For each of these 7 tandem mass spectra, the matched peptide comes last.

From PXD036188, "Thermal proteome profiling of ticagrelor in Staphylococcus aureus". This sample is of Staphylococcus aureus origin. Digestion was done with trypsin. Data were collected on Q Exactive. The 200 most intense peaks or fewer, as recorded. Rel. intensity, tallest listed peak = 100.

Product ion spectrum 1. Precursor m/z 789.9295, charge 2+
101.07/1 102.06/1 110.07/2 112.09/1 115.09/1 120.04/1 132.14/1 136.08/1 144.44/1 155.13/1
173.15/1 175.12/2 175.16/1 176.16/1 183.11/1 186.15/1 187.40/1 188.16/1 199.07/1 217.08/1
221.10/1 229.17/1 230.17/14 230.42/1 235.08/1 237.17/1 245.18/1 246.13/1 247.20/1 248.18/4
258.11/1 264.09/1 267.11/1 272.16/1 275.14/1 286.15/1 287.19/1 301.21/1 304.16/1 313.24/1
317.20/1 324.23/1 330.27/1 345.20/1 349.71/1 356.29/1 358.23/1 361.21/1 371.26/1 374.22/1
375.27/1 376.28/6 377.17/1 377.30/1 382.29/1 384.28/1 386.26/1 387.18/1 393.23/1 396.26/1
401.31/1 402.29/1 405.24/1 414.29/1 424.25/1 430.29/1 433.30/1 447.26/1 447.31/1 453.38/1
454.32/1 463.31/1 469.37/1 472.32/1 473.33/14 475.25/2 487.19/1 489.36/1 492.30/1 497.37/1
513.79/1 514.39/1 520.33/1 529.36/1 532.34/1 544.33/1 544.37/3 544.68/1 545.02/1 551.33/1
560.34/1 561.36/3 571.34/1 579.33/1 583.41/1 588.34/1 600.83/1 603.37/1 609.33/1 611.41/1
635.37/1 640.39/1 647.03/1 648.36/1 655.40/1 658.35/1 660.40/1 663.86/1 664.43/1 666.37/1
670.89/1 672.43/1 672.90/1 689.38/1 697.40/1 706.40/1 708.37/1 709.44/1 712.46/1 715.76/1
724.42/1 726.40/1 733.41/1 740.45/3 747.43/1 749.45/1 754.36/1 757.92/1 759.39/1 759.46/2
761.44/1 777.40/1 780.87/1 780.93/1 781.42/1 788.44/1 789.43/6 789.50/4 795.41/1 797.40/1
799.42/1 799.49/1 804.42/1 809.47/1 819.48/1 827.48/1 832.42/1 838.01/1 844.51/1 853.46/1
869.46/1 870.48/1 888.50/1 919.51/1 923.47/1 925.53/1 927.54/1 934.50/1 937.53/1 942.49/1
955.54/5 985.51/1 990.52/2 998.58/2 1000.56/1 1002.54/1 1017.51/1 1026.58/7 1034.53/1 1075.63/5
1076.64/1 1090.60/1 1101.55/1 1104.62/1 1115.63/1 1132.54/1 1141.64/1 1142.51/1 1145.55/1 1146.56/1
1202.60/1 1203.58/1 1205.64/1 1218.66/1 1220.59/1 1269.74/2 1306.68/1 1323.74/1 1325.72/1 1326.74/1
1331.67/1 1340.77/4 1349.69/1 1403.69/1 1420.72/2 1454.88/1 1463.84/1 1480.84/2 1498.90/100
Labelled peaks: 101.07: Q immonium, 102.06: E immonium, 110.07: H immonium, 136.08: Y immonium, 230.17: tag ion, 361.21: b1, 376.28: y1, 433.30: y2, 447.26: a2, 475.25: b2, 544.33: y3-NH3, 560.34: a3, 561.36: y3, 588.34: b3, 609.33: y8++, 708.37: b4-NH3, 724.42: y4, 789.43: p++, 853.46: y5, 990.52: y6, 1017.51: b6, 1145.55: b7, 1146.56: b7 isotope
Potential peptides:
1) (+229.16)-MNIHEYQGK(+229.16) as its M+1 isotope (confidence 0.90)
Order not shown by the fragments: none

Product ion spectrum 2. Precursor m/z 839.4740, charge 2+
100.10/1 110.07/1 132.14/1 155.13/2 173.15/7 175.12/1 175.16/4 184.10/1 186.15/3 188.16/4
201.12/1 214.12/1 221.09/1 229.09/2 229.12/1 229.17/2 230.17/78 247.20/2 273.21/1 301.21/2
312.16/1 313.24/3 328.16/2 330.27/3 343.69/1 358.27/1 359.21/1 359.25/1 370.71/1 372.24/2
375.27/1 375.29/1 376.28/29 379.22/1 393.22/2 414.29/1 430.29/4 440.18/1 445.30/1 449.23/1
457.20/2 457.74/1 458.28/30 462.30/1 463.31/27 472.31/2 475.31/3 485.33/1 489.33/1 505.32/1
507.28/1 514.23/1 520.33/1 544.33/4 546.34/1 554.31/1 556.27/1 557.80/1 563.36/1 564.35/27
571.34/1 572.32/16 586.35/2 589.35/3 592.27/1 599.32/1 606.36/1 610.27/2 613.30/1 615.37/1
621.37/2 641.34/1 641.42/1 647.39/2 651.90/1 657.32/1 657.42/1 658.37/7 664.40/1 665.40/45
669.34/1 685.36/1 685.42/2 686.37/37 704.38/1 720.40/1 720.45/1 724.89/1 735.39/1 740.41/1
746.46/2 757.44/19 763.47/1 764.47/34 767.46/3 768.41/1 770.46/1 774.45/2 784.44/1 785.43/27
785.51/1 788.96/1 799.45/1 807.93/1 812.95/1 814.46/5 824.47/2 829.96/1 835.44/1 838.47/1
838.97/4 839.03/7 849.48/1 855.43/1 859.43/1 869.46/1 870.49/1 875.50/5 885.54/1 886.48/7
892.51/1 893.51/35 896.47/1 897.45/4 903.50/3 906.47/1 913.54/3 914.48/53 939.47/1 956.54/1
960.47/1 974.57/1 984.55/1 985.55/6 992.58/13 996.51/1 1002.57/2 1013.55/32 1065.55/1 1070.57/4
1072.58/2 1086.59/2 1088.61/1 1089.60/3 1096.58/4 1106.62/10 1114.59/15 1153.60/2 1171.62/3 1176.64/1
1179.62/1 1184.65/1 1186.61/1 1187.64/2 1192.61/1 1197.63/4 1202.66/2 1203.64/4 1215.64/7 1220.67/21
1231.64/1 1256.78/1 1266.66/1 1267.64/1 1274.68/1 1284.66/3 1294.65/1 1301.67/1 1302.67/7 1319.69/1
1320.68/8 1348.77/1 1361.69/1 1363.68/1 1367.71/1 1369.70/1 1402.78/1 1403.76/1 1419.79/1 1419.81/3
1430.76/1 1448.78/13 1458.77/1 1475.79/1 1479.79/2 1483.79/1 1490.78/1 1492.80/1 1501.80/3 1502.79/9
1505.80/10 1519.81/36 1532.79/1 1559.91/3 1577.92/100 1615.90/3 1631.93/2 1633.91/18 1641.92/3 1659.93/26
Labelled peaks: 201.12: internal-VT, 214.12: internal-NV, 229.09: internal-NN, 229.12: internal-VE, 230.17: tag ion, 328.16: internal-NNV, 358.27: y1-H2O, 359.25: y1-NH3, 376.28: y1, 430.29: a1, 445.30: y2-H2O, 449.23: b5-NH3++, 457.20: internal-NNVE, 457.74: b5++, 458.28: b1, 463.31: y2, 507.28: b6++, 544.33: a2, 546.34: y3-H2O, 554.31: b2-H2O, 557.80: b7++, 564.35: y3, 572.32: b2, 599.32: b8-H2O++, 647.39: y4-H2O, 658.37: a3, 665.40: y4, 669.34: b3-NH3, 686.37: b3, 746.46: y5-H2O, 757.44: a4, 764.47: y5, 768.41: b4-NH3, 785.43: b4, 875.50: y6-H2O, 886.48: a5, 893.51: y6, 896.47: b5-H2O, 897.45: b5-NH3, 914.48: b5, 974.57: y7-H2O, 985.55: a6, 992.58: y7, 996.51: b6-NH3, 1013.55: b6, 1086.59: a7, 1088.61: y8-H2O, 1089.60: y8-NH3, 1096.58: b7-H2O, 1106.62: y8, 1114.59: b7, 1187.64: a8, 1197.63: b8-H2O, 1202.66: y9-H2O, 1203.64: y9-NH3, 1215.64: b8, 1220.67: y9, 1274.68: a9, 1284.66: b9-H2O, 1302.67: b9
Potential peptides:
1) (+229.16)-K(+100.02)NNVEVTTSK(+229.16) (confidence 0.90)
Error: -1.0 ppm
Order not shown by the fragments: none

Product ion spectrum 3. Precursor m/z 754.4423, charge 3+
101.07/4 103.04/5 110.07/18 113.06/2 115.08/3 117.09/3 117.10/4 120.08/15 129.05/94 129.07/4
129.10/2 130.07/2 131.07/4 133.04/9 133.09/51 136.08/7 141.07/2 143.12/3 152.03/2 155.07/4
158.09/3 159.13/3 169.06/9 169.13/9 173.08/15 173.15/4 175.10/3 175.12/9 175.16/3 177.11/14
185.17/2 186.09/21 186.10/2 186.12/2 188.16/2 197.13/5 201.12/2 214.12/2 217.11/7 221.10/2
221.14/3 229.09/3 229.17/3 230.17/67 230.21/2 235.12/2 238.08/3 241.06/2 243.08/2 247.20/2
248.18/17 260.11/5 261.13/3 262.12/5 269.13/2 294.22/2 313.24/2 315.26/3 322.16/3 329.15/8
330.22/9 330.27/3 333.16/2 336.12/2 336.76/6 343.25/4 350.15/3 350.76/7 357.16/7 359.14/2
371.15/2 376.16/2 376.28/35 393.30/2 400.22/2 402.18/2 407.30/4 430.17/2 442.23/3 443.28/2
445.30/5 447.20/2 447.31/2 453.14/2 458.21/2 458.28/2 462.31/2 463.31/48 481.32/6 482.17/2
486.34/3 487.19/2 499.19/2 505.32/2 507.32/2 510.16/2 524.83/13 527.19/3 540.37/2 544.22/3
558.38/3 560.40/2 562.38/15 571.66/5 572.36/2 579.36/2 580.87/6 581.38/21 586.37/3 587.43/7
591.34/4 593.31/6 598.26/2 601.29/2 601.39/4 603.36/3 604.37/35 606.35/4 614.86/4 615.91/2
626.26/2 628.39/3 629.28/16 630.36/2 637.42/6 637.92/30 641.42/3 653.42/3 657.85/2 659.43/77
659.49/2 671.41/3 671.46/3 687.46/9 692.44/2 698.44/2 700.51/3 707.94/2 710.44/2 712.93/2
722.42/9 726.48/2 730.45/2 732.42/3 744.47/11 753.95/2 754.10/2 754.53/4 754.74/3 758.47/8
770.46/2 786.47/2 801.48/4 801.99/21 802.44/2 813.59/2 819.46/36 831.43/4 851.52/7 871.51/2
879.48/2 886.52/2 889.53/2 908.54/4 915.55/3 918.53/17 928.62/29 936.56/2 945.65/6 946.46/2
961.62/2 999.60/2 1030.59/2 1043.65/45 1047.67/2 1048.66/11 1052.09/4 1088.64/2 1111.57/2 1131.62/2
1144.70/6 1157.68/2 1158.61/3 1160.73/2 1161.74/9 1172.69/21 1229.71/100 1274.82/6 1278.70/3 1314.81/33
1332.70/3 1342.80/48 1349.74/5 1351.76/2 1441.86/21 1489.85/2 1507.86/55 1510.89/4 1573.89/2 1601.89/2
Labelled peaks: 133.04: C(cam) immonium, 169.13: internal-PV-CO, 197.13: internal-PV, 230.17: tag ion, 260.11: internal-VC(+57.02), 294.22: b1++, 330.22: y4++, 350.76: b2++, 357.16: internal-VC(+57.02)P, 376.28: y1, 407.30: b3++, 445.30: y2-H2O, 463.31: y2, 562.38: y3, 587.43: b1, 606.35: b7-H2O++, 641.42: y4-H2O, 657.85: y10-H2O++, 659.43: y4, 700.51: b2, 712.93: b9-NH3++, 802.44: y5-NH3, 813.59: b3, 819.46: y5, 918.53: y6, 928.62: b4, 1043.65: b5, 1088.64: y8, 1144.70: a6, 1172.69: b6, 1229.71: b7, 1314.81: a8, 1332.70: y10, 1342.80: b8, 1441.86: b9, 1573.89: a10, 1601.89: b10
Potential peptides:
1) (+229.16)-K(+229.16)IIDDEGIVC(+57.02)PVSK(+229.16) as its M+1 isotope (confidence 0.99)
Order not shown by the fragments: none

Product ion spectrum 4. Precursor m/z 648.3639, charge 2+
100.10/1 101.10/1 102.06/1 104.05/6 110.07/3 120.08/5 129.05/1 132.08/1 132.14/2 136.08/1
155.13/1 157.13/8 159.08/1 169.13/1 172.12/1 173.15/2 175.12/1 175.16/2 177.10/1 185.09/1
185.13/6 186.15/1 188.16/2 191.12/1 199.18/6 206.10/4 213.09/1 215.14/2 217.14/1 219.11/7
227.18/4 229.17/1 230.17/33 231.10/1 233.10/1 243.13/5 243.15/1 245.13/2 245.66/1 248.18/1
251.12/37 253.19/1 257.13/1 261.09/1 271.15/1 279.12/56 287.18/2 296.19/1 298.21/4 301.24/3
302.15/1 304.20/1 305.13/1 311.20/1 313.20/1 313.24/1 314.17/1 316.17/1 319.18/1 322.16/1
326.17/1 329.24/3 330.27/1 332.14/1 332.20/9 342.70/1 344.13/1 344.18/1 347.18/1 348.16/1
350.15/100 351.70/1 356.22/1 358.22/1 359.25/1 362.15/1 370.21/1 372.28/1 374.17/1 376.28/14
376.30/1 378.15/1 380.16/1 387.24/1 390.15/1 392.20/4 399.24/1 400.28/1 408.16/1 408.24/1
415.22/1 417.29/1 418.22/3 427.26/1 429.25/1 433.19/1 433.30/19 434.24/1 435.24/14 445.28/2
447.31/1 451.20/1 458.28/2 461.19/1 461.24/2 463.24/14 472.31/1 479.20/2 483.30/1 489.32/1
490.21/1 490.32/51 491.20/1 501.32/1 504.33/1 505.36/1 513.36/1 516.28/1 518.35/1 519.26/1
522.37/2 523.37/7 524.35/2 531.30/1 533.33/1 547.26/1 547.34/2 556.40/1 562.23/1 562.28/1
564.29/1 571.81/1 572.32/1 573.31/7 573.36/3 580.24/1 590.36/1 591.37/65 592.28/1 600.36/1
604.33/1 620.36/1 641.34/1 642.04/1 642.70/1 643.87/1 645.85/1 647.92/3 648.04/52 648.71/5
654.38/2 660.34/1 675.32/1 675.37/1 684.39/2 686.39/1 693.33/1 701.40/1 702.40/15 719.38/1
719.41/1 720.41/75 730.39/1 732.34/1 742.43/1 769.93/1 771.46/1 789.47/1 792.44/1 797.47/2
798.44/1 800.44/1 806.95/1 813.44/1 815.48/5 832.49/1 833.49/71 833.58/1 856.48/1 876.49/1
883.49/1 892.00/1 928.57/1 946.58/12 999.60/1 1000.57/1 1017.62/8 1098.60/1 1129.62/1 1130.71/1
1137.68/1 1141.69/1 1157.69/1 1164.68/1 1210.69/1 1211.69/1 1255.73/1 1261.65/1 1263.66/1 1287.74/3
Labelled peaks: 102.06: E immonium, 104.05: M immonium, 120.08: F immonium, 157.13: internal-AI-CO, 159.08: internal-TG, 185.13: internal-AI, 191.12: internal-FA-CO, 199.18: internal-II-CO, 213.09: internal-ET-H2O, 215.14: internal-IE-CO, 219.11: internal-FA, 227.18: internal-II, 230.17: tag ion, 231.10: internal-ET, 243.13: internal-IE, 251.12: a2, 279.12: b2, 298.21: internal-AII, 322.16: a3, 326.17: internal-IET-H2O, 332.14: b3-H2O, 332.20: internal-FAI, 344.18: internal-IET, 350.15: b3, 351.70: y5-H2O++, 356.22: internal-IIE, 359.25: y1-NH3, 376.28: y1, 408.24: y6-H2O++, 427.26: internal-AIIE, 433.30: y2, 435.24: a4, 445.28: internal-FAII, 463.24: b4, 472.31: y3-H2O, 490.32: y3, 573.36: y4-H2O, 591.37: y4, 702.40: y5-H2O, 720.41: y5, 815.48: y6-H2O, 833.49: y6, 928.57: y7-H2O, 946.58: y7, 999.60: y8-H2O, 1017.62: y8, 1164.68: y9
Potential peptides:
1) MFAIIETGGK(+229.16) (confidence 0.99)
Error: -2.0 ppm
Order not shown by the fragments: none

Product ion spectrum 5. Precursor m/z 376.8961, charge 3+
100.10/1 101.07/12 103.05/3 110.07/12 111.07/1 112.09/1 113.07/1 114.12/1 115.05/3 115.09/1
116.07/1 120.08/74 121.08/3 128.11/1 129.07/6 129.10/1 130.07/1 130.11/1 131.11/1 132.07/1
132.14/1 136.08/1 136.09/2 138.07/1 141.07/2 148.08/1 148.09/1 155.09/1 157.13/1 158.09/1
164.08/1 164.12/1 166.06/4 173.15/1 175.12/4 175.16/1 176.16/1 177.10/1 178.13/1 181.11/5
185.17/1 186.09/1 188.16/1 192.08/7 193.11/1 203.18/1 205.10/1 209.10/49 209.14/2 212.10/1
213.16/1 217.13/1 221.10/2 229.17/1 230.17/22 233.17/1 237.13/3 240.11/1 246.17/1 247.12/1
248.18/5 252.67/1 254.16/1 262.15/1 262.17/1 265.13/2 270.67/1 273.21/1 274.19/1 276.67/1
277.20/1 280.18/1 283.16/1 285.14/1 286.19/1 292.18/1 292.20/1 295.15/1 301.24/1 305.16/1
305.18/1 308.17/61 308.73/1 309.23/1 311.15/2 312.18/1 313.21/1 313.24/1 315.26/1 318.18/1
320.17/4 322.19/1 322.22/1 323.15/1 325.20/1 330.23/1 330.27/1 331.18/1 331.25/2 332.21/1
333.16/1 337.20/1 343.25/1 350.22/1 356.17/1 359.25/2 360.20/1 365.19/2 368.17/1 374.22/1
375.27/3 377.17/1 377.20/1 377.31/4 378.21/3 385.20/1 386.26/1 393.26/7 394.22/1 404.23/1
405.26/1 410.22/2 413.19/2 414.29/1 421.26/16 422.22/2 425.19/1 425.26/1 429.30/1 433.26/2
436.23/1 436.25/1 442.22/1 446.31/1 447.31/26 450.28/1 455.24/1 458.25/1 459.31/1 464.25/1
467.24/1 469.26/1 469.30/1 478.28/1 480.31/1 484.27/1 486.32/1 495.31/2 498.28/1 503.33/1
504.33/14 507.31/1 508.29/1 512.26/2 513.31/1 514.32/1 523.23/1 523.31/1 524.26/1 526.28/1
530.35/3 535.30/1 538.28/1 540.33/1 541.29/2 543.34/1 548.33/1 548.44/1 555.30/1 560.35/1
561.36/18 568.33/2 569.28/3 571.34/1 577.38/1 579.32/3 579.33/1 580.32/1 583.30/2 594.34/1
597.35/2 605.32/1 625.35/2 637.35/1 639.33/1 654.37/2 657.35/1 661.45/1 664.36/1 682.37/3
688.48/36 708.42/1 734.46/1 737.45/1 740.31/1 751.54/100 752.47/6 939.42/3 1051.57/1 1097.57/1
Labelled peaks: 101.07: internal-GA-CO, 110.07: H immonium, 111.07: H immonium isotope, 115.05: internal-GG, 120.08: F immonium, 121.08: F immonium isotope, 129.07: internal-GA, 177.10: internal-FG-CO, 181.11: a2, 185.17: internal-VI-CO, 186.09: internal-GGA, 205.10: internal-FG, 209.10: b2, 209.14: internal-HV-CO, 213.16: internal-VI, 230.17: tag ion, 237.13: internal-HV, 252.67: y3++, 280.18: a3, 308.17: b3, 318.18: internal-IFG, 333.16: internal-FGGA, 350.22: internal-HVI, 359.25: y1-NH3, 393.26: a4, 421.26: b4, 429.30: y2-H2O, 447.31: y2, 486.32: y3-H2O, 504.33: y3, 540.33: a5, 543.34: y4-H2O, 561.36: y4, 568.33: b5, 597.35: a6, 625.35: b6, 654.37: a7, 664.36: b7-H2O, 682.37: b7, 708.42: y5
Potential peptides:
1) AHVIFGGAK(+229.16) (confidence 0.99)
Error: +0.9 ppm
Order not shown by the fragments: A1-H2, A8-K9

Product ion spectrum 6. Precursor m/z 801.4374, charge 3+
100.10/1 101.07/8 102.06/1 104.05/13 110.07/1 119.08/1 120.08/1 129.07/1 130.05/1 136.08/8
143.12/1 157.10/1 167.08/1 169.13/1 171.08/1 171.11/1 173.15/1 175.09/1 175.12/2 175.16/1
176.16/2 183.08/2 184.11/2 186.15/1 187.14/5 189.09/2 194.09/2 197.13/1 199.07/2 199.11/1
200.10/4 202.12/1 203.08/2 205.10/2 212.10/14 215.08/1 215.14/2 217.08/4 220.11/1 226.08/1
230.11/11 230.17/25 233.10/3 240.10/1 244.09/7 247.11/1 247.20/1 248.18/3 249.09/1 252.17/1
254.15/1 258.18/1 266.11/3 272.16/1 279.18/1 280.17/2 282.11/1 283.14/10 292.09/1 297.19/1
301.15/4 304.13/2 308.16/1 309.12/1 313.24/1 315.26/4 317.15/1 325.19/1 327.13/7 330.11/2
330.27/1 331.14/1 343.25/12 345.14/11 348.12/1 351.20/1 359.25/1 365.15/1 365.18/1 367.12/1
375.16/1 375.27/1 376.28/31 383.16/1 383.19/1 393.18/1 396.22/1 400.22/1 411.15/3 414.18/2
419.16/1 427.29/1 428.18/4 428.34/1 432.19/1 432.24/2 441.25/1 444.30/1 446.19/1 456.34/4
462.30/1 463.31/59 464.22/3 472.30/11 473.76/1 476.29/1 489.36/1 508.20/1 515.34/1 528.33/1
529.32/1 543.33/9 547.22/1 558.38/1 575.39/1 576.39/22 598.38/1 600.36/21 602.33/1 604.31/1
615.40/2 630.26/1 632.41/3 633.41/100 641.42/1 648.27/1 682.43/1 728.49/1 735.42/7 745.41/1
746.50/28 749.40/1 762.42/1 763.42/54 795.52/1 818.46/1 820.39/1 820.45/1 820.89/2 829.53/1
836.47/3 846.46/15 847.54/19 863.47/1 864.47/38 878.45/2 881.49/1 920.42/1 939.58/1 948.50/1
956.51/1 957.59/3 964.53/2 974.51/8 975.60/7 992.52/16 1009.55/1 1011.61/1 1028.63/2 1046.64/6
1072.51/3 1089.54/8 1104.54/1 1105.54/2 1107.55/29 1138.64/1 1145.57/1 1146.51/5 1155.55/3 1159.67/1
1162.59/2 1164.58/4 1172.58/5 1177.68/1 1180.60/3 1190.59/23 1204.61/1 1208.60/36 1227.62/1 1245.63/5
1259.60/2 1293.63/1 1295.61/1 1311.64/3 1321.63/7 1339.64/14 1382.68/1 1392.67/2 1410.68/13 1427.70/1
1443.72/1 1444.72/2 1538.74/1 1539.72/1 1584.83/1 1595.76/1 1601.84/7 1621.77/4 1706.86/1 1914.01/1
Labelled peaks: 101.07: Q immonium, 102.06: E immonium, 104.05: M immonium, 129.07: internal-AG, 136.08: Y immonium, 143.12: internal-IG-CO, 171.11: internal-IG, 187.14: internal-TI-CO, 189.09: internal-DT-CO, 197.13: internal-TI-H2O, 199.07: internal-DT-H2O, 200.10: internal-AQ, 202.12: internal-TQ-CO, 212.10: internal-TQ-H2O, 215.14: internal-TI, 217.08: internal-DT, 230.11: internal-TQ, 230.17: tag ion, 244.09: internal-QD, 254.15: internal-TIG-H2O, 272.16: internal-TIG, 283.14: internal-AQT-H2O, 301.15: internal-AQT, 315.26: a1, 327.13: internal-TQD-H2O, 343.25: b1, 345.14: internal-TQD, 359.25: y1-NH3, 375.16: internal-YTQ-H2O, 376.28: y1, 393.18: internal-YTQ, 400.22: internal-QTIG, 444.30: a2, 446.19: internal-TQDT, 463.31: y2, 472.30: b2, 508.20: internal-YTQD, 515.34: a3, 543.33: b3, 558.38: y3-H2O, 576.39: y3, 600.36: b4, 615.40: y4-H2O, 633.41: y4, 728.49: y5-H2O, 735.42: a5, 745.41: b5-H2O, 746.50: y5, 763.42: b5, 829.53: y6-H2O, 836.47: a6, 846.46: b6-H2O, 847.54: y6, 864.47: b6, 957.59: y7-H2O, 964.53: a7, 974.51: b7-H2O, 975.60: y7, 992.52: b7, 1028.63: y8-H2O, 1046.64: y8, 1089.54: b8-H2O, 1107.55: b8, 1180.60: a9, 1190.59: b9-H2O, 1208.60: b9
Potential peptides:
1) (+229.16)-IEAGYTQDTM(+15.99)AQTIGLSK(+229.16) as its M+1 isotope (confidence 0.90)
Order not shown by the fragments: none

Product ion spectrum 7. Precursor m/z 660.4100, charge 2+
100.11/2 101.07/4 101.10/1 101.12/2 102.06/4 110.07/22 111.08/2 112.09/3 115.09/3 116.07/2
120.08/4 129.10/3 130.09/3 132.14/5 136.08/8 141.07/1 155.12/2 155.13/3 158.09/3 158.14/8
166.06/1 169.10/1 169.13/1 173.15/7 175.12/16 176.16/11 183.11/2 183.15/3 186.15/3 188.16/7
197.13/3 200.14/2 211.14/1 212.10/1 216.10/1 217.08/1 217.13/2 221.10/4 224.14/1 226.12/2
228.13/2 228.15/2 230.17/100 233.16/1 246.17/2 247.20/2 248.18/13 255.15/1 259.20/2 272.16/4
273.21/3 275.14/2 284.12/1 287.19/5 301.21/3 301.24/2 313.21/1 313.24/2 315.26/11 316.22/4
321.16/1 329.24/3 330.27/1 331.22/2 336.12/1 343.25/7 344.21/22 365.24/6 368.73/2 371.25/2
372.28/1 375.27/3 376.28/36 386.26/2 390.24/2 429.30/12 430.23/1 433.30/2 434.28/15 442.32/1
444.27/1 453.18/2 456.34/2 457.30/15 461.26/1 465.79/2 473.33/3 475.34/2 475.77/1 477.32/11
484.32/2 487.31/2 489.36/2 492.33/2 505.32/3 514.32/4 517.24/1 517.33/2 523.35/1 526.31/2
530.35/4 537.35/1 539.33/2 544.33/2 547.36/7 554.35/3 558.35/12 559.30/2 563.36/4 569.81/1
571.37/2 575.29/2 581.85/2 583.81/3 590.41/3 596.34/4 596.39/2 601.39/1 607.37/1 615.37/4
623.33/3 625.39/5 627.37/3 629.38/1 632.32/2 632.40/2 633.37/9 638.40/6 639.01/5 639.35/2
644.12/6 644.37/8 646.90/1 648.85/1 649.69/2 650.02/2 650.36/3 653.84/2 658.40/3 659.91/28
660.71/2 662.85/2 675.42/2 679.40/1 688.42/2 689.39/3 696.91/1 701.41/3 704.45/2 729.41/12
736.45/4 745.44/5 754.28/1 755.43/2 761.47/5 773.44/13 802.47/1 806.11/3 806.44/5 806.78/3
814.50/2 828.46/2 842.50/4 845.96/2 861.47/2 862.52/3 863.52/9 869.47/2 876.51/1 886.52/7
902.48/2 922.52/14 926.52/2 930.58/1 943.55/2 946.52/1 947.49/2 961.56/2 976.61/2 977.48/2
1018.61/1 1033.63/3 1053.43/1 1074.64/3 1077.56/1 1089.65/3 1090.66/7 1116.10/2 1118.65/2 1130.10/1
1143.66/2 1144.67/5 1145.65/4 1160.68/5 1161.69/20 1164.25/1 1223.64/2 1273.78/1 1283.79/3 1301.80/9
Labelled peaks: 230.17: tag ion, 259.20: a1, 272.16: internal-GLT, 287.19: b1, 316.22: a2, 344.21: b2, 376.28: y1, 429.30: a3, 457.30: b3, 477.32: y2, 530.35: a4, 558.35: b4, 590.41: y3, 615.37: b5, 659.91: p++, 701.41: a6, 704.45: y4, 729.41: b6, 761.47: y5, 814.50: a7, 842.50: b7, 862.52: y6, 926.52: b8-NH3, 943.55: b8
Potential peptides:
1) (+229.16)-GGLTGNITK(+229.16) as its M+1 isotope (confidence 0.99)
Order not shown by the fragments: none